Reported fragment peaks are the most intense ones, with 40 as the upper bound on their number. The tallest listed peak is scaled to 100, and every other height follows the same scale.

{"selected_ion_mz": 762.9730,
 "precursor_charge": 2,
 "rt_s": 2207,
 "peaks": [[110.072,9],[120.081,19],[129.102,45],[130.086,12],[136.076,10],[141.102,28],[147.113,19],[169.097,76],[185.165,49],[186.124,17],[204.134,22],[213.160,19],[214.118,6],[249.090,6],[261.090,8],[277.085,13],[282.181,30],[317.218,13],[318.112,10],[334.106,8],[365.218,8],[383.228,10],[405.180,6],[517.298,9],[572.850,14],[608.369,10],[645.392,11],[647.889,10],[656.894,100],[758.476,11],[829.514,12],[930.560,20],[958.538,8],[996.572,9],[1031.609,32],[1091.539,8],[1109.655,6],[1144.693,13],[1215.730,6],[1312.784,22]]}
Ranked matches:
- IVPALTTALKAELGK (secure)
PTMs: none; Calculated mass: 1523.9287 Da; Precursor error: +1.8 ppm; Share of listed intensity explained: 82%; Bond coverage: 12 of 14; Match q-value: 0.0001; Protein: Caffeyl-CoA reductase-Etf complex subunit CarE (etfA, C7G573); Species: Roseburia intestinalis
Assignments:
m/z 147.113: y1 +K
m/z 204.134: y2 +G
m/z 317.218: y3 +L
m/z 517.298: y5 +AE
m/z 645.392: y6 +K
m/z 758.476: y7 +L
m/z 829.514: y8 +A
m/z 930.560: y9 +T
m/z 1031.609: y10 +T
m/z 1144.693: y11 +L
m/z 572.850: y11(2+)
m/z 1215.730: y12 +A
m/z 608.369: y12(2+)
m/z 1312.784: y13 +P
m/z 656.894: y13(2+)
m/z 213.160: b2 +IV
m/z 129.102: y1-H2O
m/z 130.086: y1-NH3
m/z 186.124: y2-H2O
m/z 647.889: y13-H2O(2+)
m/z 185.165: a2
m/z 141.102: internal-PA-CO
m/z 169.097: internal-PA
m/z 282.181: internal-PAL
m/z 383.228: internal-PALT

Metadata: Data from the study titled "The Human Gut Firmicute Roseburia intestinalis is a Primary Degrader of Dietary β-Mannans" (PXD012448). The origin of the sample is Roseburia intestinalis L1-82. Conditions of this sample: strain: L1-82; genome: PRJNA30005; medium: YCFA with 0.5% glucose; time: mid-exponential phase. Peptides were generated by digestion with trypsin. Fragmentation by HCD; spectra measured on Q Exactive.